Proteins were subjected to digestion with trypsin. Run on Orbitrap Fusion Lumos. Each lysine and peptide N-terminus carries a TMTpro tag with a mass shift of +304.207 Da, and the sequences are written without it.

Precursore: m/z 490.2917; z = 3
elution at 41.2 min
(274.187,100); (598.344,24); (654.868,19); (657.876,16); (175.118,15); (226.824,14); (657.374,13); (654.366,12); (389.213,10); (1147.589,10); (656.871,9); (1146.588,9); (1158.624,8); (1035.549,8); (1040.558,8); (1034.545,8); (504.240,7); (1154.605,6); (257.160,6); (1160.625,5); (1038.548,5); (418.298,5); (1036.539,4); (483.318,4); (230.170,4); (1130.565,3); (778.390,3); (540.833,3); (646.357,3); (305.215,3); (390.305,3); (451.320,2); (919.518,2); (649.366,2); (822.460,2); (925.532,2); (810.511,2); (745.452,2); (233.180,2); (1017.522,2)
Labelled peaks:
ion	m/z
y1	175.12
y2-NH3	257.16
y2	274.19
cleaved tag	305.22
y3	389.21
a1	390.31
b1	418.30
b3++	483.32
y4	504.24
b4++	540.83
b5++	598.34
int. KDDD	778.39
y6-NH3	1034.55
y6-NH3 M+1	1035.55
Shortlist:
#1 IKDDDVR, probability 99%
Elemental formula: C51[13C]14H111N13[15N]4O20 | Share of listed intensity explained: 54% | Cleavages seen: 5 of 6